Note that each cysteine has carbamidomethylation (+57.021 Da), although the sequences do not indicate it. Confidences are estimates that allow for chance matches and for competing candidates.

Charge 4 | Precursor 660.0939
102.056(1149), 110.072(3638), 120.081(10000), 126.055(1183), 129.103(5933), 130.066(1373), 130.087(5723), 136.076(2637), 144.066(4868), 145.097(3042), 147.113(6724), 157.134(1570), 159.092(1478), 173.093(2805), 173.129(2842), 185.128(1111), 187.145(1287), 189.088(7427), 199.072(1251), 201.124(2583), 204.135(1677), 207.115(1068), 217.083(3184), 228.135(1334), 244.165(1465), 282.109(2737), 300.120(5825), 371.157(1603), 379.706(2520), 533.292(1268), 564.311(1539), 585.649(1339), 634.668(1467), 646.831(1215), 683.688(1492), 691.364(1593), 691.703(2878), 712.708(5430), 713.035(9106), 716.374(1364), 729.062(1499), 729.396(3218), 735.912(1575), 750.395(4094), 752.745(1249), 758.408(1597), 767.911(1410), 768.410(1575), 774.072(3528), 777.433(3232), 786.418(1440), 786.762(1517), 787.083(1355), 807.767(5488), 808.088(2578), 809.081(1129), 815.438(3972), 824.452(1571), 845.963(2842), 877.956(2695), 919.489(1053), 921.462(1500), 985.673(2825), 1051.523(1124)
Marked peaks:
mz,ion
102.056,immonium E
110.072,immonium H
120.081,immonium F
129.103,y1-H2O
130.087,y1-NH3
145.097,TA-CO internal
147.113,y1
157.134,AL-CO internal
173.093,TA internal
173.129,LS-CO internal
185.128,AL internal
189.088,a2
199.072,b2-H2O
201.124,LS internal
217.083,b2
228.135,LN internal
300.120,b3-H2O
371.157,b4-H2O
379.706,y7-NH3(2+)
585.649,y16(3+)
634.668,y17(3+)
683.688,y18(3+)
712.708,y19(3+)
735.912,y14(2+)
750.395,y20(3+)
774.072,y21(3+)
807.767,y22(3+)
845.963,y16-CH4SO(2+)
877.956,y16(2+)
Candidate: DTTALSFFHM(+15.99)LNGAALRGEIETVK (confidence 90%)
Modifications: oxidation on M10; Calculated monoisotopic mass: 2636.3268 Da; Explained intensity: 58%; Protein match: Leucine-rich PPR motif-containing protein, mitochondrial (LRPPRC, P42704); Protein's organism: Homo sapiens; Neutral mass: 2636.346 Da; Order not fixed by the main ion series: D1-T2, H9-M10, L11-V23

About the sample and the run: The sample was taken from Homo sapiens. Sample details: method: Q Exactive, LC-MS/MS. Proteins were subjected to digestion with trypsin. How were the ions fragmented? By HCD.